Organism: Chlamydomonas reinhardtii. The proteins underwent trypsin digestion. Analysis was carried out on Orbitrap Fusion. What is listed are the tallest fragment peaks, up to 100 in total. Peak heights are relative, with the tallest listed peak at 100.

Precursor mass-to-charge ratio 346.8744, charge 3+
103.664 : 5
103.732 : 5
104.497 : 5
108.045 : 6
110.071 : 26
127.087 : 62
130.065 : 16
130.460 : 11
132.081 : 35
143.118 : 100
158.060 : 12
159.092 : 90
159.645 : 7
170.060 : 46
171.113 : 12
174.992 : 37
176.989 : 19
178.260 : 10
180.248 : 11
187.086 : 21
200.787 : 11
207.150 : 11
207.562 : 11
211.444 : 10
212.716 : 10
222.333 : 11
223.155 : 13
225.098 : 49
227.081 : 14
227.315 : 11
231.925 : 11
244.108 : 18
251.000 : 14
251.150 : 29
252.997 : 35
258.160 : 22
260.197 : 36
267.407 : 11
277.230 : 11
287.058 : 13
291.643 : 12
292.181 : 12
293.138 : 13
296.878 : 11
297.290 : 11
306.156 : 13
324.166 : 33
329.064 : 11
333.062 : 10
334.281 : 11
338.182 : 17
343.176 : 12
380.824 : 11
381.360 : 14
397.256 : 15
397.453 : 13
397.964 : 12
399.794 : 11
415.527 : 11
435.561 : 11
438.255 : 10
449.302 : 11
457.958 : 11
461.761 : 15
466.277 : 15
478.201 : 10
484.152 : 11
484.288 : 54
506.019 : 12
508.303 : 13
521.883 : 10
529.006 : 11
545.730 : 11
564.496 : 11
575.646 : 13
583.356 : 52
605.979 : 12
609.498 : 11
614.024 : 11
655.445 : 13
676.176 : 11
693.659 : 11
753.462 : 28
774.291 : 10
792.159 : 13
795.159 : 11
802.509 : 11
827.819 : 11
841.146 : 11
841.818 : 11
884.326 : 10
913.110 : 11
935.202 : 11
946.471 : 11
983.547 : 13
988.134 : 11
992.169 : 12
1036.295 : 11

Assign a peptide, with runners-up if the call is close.
VWGIVSHLK - high, 98%

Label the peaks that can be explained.
260.197 y2 | 397.256 y3 | 484.288 y4 | 583.356 y5 | 292.181 y5²⁺ | 753.462 y7 | 343.176 b3 | 466.277 y4-H2O | 461.761 y8-NH3²⁺ | 438.255 b4-H2O | 258.160 a2 | 306.156 int. VSH-H2O | 324.166 int. VSH | 338.182 int. SHL | 110.071 imm(H) | 159.092 imm(W)

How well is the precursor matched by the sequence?
From the calculated m/z, 346.8747, an error of -0.8 ppm follows.

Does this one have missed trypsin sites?
No missed cleavages.

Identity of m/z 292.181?
The peak at m/z 292.181 is the ion y5²⁺, which here means the last 5 residues (VSHLK), charge 2+.

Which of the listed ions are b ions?
b3.